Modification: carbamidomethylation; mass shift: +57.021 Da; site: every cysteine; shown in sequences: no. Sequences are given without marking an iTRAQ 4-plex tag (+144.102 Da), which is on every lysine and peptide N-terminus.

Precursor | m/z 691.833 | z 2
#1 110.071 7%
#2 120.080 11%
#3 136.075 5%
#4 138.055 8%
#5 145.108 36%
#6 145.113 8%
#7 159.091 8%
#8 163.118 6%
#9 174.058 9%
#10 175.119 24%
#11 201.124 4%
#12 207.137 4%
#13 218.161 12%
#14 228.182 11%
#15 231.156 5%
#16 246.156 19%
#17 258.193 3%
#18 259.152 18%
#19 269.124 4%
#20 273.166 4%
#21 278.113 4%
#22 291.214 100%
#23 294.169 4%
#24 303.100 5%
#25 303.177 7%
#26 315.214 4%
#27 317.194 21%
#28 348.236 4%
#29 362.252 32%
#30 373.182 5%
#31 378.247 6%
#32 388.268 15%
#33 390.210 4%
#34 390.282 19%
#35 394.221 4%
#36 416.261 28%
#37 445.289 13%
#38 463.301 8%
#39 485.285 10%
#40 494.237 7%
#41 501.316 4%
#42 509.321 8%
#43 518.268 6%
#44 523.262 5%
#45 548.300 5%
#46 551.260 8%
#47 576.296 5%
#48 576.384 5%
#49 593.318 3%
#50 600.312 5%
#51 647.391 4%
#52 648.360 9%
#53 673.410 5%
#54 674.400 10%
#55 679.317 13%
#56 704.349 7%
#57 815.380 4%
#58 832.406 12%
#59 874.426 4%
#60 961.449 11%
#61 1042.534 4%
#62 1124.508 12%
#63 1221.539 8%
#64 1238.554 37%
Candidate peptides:
1. NYEQWQSQR (prob. 99%)
Modified residues: only the fixed ones; Calculated monoisotopic mass: 1381.6497 Da; Share of listed intensity explained: 28%; Cleavages seen: 8 of 8; From protein: NEDD4-like E3 ubiquitin-protein ligase WWP2 (Wwp2, Q9DBH0); Protein positions: 368-376; Precursor neutral mass: 1381.651 Da
Fragment matches:
136.075	imm Y
145.108	whole tag
159.091	imm W
175.119	y1
231.156	a1
259.152	b1
303.177	y2
373.182	y3-NH3
390.210	y3
394.221	a2
518.268	y4
523.262	a3
551.260	b3
679.317	b4
704.349	y5
815.380	y6-NH3
832.406	y6
961.449	y7
1124.508	y8

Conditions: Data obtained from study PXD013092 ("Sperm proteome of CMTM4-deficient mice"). The sample analysed here came from Mus musculus. Recorded for this sample: material: sperm; itraq mix: Cmtm4 knockout and wild type. For digestion, trypsin was used. Analysis was carried out on Q Exactive.